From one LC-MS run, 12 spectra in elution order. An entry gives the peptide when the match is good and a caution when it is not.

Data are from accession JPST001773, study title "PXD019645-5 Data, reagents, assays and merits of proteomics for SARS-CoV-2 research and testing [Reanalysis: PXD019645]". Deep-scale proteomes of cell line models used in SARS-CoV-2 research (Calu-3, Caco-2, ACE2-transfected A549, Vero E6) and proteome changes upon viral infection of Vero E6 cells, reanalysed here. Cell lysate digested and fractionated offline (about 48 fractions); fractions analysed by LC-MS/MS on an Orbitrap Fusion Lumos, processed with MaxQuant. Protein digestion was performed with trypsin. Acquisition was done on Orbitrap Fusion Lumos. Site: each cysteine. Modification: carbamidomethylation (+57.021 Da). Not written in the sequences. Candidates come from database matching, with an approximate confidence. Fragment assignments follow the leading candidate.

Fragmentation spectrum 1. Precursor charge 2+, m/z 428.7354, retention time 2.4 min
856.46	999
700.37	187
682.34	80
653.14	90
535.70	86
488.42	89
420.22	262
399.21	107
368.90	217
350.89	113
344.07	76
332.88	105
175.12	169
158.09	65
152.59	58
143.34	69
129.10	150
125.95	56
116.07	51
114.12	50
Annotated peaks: nothing assigned
Suggested sequence: not identified

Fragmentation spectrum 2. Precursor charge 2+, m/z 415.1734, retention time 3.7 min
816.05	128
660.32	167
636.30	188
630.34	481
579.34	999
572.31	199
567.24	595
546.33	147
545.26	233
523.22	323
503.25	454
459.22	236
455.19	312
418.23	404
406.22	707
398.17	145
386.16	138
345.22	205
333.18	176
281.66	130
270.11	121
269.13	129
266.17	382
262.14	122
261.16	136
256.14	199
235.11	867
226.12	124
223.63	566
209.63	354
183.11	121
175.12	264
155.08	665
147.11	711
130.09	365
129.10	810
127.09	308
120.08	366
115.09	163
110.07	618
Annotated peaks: nothing assigned
Suggested sequence: unidentified

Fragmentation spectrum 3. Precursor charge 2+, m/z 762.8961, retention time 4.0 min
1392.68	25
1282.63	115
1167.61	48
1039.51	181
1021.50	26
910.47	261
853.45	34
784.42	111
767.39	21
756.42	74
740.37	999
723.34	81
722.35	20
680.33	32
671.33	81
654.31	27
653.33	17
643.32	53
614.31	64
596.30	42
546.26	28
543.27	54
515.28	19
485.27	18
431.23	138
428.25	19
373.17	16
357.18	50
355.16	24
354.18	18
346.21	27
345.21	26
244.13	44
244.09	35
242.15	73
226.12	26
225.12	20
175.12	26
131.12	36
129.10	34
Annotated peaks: nothing assigned
Suggested sequence: not identified

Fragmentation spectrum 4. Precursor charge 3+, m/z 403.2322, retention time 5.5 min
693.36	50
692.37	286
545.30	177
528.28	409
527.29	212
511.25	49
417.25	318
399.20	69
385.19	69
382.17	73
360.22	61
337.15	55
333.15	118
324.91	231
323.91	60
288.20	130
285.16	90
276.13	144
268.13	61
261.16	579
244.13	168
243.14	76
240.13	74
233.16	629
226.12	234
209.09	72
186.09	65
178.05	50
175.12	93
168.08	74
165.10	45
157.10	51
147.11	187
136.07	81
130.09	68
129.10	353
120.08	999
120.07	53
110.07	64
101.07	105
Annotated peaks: nothing assigned
Suggested sequence: not identified

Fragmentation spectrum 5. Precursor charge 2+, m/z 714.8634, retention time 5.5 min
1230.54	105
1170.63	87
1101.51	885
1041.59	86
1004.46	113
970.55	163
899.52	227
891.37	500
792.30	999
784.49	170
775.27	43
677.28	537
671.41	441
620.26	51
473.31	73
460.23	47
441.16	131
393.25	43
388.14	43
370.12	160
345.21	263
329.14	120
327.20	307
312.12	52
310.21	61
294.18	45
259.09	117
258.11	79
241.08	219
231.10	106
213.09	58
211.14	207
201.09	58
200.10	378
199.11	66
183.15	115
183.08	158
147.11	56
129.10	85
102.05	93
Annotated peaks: nothing assigned
Suggested sequence: none found

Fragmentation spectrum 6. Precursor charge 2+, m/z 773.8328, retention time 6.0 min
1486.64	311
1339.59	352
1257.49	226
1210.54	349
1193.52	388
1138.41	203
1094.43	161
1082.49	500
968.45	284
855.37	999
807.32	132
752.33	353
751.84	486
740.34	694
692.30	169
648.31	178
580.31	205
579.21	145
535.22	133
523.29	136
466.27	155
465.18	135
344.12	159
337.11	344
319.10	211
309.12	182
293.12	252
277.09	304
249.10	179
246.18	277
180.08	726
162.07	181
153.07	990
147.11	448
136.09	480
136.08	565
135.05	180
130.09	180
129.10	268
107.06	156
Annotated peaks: nothing assigned
Suggested sequence: unidentified

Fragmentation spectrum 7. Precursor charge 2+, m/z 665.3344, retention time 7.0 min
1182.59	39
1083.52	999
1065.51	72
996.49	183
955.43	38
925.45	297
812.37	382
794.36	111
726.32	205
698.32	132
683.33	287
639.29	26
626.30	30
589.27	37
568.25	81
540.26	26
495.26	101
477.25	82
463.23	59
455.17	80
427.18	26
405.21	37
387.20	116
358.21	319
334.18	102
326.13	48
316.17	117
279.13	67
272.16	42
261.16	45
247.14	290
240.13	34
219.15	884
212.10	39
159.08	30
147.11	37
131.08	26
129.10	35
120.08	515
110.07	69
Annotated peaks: nothing assigned
Suggested sequence: not identified

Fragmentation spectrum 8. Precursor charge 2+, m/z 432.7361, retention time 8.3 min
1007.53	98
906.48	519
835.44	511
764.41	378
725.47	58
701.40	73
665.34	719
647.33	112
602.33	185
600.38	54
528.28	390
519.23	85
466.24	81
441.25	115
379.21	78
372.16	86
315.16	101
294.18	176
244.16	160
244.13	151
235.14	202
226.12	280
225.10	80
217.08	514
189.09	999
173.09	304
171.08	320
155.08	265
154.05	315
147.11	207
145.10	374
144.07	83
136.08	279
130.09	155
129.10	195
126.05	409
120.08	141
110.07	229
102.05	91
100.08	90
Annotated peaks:
ion	m/z
imm(Y)	136.08
y1	147.11
a2	235.14
y1-H2O	129.10
y5	602.33
y2	244.16
y1-NH3	130.09
y6	701.40
Suggested sequence: YVINMPK
Confidence in the match: 0.75

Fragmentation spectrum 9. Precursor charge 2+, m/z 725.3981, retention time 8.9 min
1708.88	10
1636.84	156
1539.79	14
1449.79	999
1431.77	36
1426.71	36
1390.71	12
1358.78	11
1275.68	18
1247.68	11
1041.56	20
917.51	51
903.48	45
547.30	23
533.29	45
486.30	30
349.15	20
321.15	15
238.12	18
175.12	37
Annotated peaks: nothing assigned
Suggested sequence: no peptide assigned

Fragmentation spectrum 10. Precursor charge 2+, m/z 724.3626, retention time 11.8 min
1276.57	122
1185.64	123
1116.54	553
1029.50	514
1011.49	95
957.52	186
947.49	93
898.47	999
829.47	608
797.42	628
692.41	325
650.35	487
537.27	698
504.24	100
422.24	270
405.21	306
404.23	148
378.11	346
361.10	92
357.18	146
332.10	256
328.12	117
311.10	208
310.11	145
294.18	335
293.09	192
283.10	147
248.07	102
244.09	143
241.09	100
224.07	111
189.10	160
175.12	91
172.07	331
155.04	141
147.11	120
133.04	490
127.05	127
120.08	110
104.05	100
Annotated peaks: nothing assigned
Suggested sequence: no confident match
Part of the spectrum fits: GNCSMTFIDQFK (2+, m/z 724.32): y1 147.11, b2 172.07, y2 294.18, b3 332.10, y3 422.24, y4 537.27, y5 650.35, y6 797.42, y7 898.47, y8 1029.50, y9 1116.54, y10 1276.57

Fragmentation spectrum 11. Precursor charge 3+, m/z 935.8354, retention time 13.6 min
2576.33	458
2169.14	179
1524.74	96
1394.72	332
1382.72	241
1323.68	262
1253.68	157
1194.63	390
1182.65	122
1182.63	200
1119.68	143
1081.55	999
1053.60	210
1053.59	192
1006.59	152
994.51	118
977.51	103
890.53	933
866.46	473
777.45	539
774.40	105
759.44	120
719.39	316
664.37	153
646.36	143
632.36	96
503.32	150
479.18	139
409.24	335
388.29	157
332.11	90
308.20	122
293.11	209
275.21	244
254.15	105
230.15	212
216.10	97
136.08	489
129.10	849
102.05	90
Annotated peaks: nothing assigned
Suggested sequence: unidentified

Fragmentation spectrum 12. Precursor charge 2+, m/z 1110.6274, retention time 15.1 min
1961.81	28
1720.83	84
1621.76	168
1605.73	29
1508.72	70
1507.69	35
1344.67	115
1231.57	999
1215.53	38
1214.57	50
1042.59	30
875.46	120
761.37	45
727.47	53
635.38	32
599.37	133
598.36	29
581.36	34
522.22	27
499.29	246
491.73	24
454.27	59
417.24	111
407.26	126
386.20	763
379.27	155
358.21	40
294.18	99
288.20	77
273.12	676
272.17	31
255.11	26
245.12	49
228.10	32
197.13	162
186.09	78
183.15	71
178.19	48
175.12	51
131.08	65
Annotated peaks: nothing assigned
Suggested sequence: none found